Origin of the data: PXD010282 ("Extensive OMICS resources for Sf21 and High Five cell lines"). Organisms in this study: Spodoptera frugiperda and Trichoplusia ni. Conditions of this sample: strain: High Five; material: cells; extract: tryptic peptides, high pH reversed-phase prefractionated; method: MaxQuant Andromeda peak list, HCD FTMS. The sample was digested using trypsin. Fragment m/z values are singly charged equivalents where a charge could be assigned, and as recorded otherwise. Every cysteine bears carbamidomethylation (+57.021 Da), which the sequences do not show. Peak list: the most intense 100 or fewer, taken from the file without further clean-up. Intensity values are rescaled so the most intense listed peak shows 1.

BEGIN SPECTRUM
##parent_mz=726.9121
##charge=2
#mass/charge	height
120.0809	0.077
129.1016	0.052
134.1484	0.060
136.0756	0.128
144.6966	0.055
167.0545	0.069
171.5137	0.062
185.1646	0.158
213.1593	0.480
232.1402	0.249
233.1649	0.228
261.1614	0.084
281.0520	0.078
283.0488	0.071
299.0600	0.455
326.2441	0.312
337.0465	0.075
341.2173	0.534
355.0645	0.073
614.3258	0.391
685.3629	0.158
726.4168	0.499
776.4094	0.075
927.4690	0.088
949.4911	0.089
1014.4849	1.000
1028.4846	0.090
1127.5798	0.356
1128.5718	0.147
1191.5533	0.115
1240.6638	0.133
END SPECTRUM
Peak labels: 185.1646: a2; 213.1593: b2; 232.1402: y2; 326.2441: b3; 614.3258: y6; 685.3629: y7; 927.4690: y9; 1127.5798: y11; 1240.6638: y12
Ranking:
1. LVILSNQAPIGN(deam)GR: 0.95
Chemical formula: C63H109N19O20; Error: +0.0 ppm; Backbone bonds with an ion: 6 of 13; Precursor neutral mass: 1451.810 Da; Order not shown by the fragments: L1-V2, L4-S5, N6-Q7, P9-N12, G13-R14